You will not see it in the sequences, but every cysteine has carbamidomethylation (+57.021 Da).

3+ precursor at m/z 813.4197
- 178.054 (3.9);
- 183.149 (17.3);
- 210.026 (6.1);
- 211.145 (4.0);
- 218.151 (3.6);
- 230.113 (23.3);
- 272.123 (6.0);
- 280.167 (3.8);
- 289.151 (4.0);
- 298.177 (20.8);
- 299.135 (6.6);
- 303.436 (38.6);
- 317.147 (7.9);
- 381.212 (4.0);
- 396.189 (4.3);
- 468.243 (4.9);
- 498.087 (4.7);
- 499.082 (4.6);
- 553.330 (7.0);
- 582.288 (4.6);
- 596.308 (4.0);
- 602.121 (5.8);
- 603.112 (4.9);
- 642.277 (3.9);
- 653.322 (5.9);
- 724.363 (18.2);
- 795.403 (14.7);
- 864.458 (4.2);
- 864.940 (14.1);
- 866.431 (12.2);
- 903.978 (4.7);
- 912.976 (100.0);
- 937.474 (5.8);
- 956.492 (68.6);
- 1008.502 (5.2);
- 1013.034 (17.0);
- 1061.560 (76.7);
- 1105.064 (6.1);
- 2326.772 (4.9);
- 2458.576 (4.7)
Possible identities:
* SAASPLSPPRPGPGSAAAAAAANSYAK (0.99)
Modifications: none
Molecular formula: C105H168N32O35
Calculated mass: 2437.2350 Da
Share of listed intensity explained: 81%
Cleavages seen: 17 of 26
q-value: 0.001
Protein: SANT domain-containing protein (Dvir\GJ16605, A0A0Q9W733)
Organism: Drosophila virilis
Precursor neutral mass: 2437.237 Da
Order not shown by the fragments: S1-A3, P9-P11, G12-A16, A26-K27
Peak assignments:
| m/z | ion |
|---|---|
| 218.151 | y2+ |
| 381.212 | y3+ |
| 468.243 | y4+ |
| 582.288 | y5+ |
| 653.322 | y6+ |
| 724.363 | y7+ |
| 795.403 | y8+ |
| 866.431 | y9+ |
| 937.474 | y10+ |
| 1008.502 | y11+ |
| 864.458 | y19++ |
| 912.976 | y20++ |
| 956.492 | y21++ |
| 1013.034 | y22++ |
| 1105.064 | y24++ |
| 230.113 | b3+ |
| 317.147 | b4+ |
| 1061.560 | b11+ |
| 903.978 | y20-H2O++ |
| 299.135 | b4-H2O+ |
| 396.189 | b5-H2O+ |
| 596.308 | b7-H2O+ |
| 289.151 | a4+ |
| 183.149 | internal-PL-CO |
| 211.145 | internal-PL |
| 280.167 | internal-SPL-H2O |
| 298.177 | internal-SPL |

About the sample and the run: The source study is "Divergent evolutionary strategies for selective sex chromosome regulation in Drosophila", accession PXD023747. Species sampled: Drosophila virilis. Conditions of this sample: treatment: FLAG-only control pull-down; extract: anti-FLAG affinity purification, on-bead tryptic digest. For digestion, trypsin was used. Tandem mass spectra were obtained on Q Exactive HF by means of HCD fragmentation.